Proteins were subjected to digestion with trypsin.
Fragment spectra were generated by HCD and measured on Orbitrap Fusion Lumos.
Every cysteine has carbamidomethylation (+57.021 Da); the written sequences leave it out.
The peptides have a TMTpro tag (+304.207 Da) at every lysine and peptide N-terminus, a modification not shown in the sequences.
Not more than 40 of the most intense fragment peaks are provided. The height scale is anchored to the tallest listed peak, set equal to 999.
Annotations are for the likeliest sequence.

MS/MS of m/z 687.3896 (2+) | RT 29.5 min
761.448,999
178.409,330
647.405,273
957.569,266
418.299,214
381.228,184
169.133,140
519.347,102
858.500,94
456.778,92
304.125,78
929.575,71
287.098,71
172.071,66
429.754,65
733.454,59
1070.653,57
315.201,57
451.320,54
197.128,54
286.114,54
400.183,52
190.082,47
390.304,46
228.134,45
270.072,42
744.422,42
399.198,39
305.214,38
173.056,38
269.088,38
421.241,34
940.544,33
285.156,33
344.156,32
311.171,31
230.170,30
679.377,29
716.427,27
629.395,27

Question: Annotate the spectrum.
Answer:
169.133,int. PV-CO
172.071,y2-H2O
173.056,y2-NH3
190.082,y2
197.128,int. PV
228.134,int. IN
285.156,int. ING
286.114,y3-H2O
287.098,y3-NH3
304.125,y3
305.214,intact tag
311.171,int. NPV
344.156,int. TQN
390.304,a1
399.198,y4-H2O
400.183,y4-NH3
418.299,b1
519.347,b2
629.395,b3-H2O
647.405,b3
733.454,a4
744.422,b4-NH3
761.448,b4
858.500,b5
929.575,a6
940.544,b6-NH3
957.569,b6
1070.653,b7

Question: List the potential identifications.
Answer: ITQNPVINGN (firm, 99%)

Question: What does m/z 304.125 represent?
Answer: The ion y3 accounts for m/z 304.125: the last 3 residues (NGN), charge 1+.

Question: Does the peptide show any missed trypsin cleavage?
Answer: The peptide contains none.